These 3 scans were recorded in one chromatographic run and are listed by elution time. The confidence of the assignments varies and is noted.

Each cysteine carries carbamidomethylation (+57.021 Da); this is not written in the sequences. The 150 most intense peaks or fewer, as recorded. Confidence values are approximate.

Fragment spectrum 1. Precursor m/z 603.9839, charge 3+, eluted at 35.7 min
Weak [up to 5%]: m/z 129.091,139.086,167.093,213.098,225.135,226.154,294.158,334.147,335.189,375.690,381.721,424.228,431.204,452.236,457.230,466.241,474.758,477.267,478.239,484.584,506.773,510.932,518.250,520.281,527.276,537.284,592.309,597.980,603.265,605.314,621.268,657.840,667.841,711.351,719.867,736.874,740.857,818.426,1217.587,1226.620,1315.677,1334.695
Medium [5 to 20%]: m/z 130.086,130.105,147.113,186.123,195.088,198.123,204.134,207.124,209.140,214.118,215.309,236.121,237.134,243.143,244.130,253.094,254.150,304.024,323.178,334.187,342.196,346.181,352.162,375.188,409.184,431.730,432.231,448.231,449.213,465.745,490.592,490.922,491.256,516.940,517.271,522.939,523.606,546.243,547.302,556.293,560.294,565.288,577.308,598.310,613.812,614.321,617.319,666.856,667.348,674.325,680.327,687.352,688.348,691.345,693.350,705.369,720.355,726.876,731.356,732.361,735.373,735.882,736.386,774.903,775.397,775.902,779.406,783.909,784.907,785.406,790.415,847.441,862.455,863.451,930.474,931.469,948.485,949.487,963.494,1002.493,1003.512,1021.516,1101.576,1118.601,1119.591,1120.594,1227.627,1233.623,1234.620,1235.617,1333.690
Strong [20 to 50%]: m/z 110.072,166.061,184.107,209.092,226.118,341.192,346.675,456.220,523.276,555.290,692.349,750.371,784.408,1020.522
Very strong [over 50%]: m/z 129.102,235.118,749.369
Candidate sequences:
1) N(deam)KPHVNVGTIGHVDHGK: 55%
2) NKPHVN(deam)VGTIGHVDHGK: 25%
3) something unlisted: 20%
Marked peaks for the first candidate:
110.072,immonium H
129.102,y_1-H2O
130.086,y_1-NH3
130.105,y_1-H2O 13C
147.113,y_1
167.093,int. GH-CO
186.123,y_2-H2O
195.088,int. GH
204.134,y_2
207.124,int. PH-CO
209.140,int. HV-CO
214.118,int. VN
226.118,b_2-H2O
226.154,int. KP
235.118,int. PH
236.121,int. PH 13C
237.134,int. HV
244.130,b_2
253.094,int. DH
294.158,int. GHV
323.178,b_3-H2O
334.187,int. PHV
335.189,int. PHV 13C
341.192,y_3
342.196,y_3 13C
346.181,b_6++
346.675,y_6++
352.162,int. HVD
375.188,y_7++
375.690,y_7++ 13C
409.184,int. GHVD
424.228,b_8++
431.730,y_8++
432.231,y_8++ 13C
448.231,int. PHVN
456.220,y_4
465.745,b_9-H2O++
474.758,b_9++
478.239,b_4
490.592,y_14+++
522.939,y_15+++
523.276,y_15+++ 13C
523.606,y_15+++ 13C2
537.284,y_5-H2O
547.302,int. PHVNV
555.290,y_5
556.293,y_5 13C
560.294,y_11++
577.308,b_5
597.980,precursor-H2O+++
598.310,precursor-NH3+++
617.319,y_12++
657.840,y_13-H2O++
666.856,y_13++
674.325,b_6-NH3
691.345,b_6
692.349,y_6
693.350,y_6 13C
726.876,b_14-NH3++
731.356,y_7-H2O
732.361,y_7-H2O 13C
735.373,b_14++
749.369,y_7
750.371,y_7 13C
774.903,y_15-H2O++
775.397,y_15-NH3++
775.902,y_15-NH3++ 13C
783.909,y_15++
784.408,y_15++ 13C
784.907,y_15++ 13C2
785.406,y_15++ 13C3
790.415,b_7
847.441,b_8
862.455,y_8
863.451,y_8 13C
930.474,b_9-H2O
931.469,b_9-H2O 13C
948.485,b_9
949.487,b_9 13C
963.494,y_9
1002.493,y_10-H2O
1003.512,y_10-NH3
1020.522,y_10
1021.516,y_10 13C
1101.576,b_11-NH3
1118.601,b_11
1119.591,y_11
1120.594,y_11 13C
1233.623,y_12
1234.620,y_12 13C
1235.617,y_12 13C2
1315.677,y_13-NH3

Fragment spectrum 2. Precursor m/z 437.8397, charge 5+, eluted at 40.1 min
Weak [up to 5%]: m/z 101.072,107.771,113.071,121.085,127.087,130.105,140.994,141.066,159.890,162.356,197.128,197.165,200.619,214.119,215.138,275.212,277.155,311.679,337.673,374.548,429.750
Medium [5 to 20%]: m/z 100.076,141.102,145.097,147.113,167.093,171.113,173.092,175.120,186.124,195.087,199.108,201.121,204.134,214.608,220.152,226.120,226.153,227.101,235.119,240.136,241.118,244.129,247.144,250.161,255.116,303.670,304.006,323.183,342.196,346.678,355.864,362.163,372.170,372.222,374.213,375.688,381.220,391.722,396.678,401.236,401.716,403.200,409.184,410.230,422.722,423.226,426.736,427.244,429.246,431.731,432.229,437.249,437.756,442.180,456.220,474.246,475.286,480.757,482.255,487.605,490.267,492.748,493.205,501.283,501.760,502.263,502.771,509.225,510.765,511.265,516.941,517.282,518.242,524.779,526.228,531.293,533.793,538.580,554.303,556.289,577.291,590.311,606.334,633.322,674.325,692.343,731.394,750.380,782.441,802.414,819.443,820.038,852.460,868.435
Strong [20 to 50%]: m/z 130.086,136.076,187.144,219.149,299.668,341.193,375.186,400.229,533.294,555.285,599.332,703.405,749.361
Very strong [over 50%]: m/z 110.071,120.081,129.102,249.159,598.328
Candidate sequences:
1) FVKN(deam)KPHVNVGTIGHVDHGK with an M+1 precursor: 85%
2) FVKNKPHVN(deam)VGTIGHVDHGK with an M+1 precursor: 5%
Backbone bonds with an ion: 14 of 19 | Source protein: Elongation factor Tu (tuf, A0AAI8QHM7)
Marked peaks for the first candidate:
110.071,immonium H
120.081,immonium F
121.085,immonium F 13C
129.102,y_1-H2O
130.086,y_1-NH3
130.105,y_1-H2O 13C
147.113,y_1
186.124,y_2-H2O
204.134,y_2
219.149,a_2
220.152,a_2 13C
247.144,b_2
323.183,y_3-H2O
337.673,y_6-H2O++
341.193,y_3
342.196,y_3 13C
346.678,y_6++
355.864,b_9+++
372.222,int. KN(deam)K
375.186,y_7++
375.688,y_7++ 13C
409.184,int. GHVD
422.722,y_8-H2O++
423.226,y_8-H2O++ 13C
426.736,b_7++
431.731,y_8++
432.229,y_8++ 13C
456.220,y_4
482.255,y_9++
490.267,b_4
501.760,y_10-H2O++
502.263,y_10-H2O++ 13C
510.765,y_10++
511.265,y_10++ 13C
524.779,b_9-NH3++
533.294,b_9++
533.793,b_9++ 13C
555.285,y_5
556.289,y_5 13C
674.325,y_6-H2O
692.343,y_6
749.361,y_7
852.460,b_7

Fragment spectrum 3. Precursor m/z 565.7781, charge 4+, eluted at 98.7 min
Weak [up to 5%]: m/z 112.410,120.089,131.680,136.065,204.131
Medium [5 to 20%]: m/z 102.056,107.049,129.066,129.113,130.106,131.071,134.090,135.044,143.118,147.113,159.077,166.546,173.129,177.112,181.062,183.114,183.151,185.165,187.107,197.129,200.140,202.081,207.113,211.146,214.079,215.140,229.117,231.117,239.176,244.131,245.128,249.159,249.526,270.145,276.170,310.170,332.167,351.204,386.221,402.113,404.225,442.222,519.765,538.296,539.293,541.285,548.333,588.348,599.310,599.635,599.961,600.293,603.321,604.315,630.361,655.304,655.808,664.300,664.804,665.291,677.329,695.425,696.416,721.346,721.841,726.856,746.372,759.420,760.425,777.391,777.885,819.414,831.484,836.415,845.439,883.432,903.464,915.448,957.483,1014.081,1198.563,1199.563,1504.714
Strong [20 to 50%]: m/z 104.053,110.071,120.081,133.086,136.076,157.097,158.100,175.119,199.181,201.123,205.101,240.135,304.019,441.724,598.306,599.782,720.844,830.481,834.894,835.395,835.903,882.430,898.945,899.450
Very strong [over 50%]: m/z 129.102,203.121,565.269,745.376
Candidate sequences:
1) MVTMKDLLECGVHFGHQTR with an M+1 precursor: 99%
Backbone bonds with an ion: 16 of 18 | Source protein: Small ribosomal subunit protein uS2 (rpsB, A0AAI8QG63)
Marked peaks:
102.056,immonium E
104.053,immonium M
110.071,immonium H
120.081,immonium F
129.102,int. GV-CO
129.113,immonium R
130.106,int. GV-CO 13C
157.097,int. GV
173.129,int. VT-CO
175.119,y_1
183.114,int. VT-H2O
201.123,int. VT
203.121,a_2
229.117,int. DL
231.117,b_2
244.131,int. KD
276.170,y_2
332.167,b_3
386.221,y_3-H2O
404.225,y_3
441.724,y_7++
442.222,y_7++ 13C
519.765,y_9++
541.285,y_4
598.306,y_5
599.310,y_5 13C
599.635,y_15+++
599.782,y_10++
655.304,y_11-H2O++
655.808,y_11-H2O++ 13C
664.300,y_11++
664.804,y_11++ 13C
720.844,y_12++
721.346,y_12++ 13C
745.376,y_6
746.372,y_6 13C
777.391,y_13++
777.885,y_13++ 13C
819.414,b_7
834.894,y_14++
835.395,y_14++ 13C
835.903,y_14++ 13C2
882.430,y_7
883.432,y_7 13C
898.945,y_15++
899.450,y_15++ 13C
1198.563,y_10
1199.563,y_10 13C

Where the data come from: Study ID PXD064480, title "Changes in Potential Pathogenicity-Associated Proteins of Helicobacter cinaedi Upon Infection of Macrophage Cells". Taxon: Helicobacter cinaedi CCUG 18818 = ATCC BAA-847. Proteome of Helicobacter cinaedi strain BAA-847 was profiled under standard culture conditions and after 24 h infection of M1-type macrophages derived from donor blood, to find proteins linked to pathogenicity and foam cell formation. Proteins were proteolysed with trypsin. MS/MS acquired on Q Exactive HF.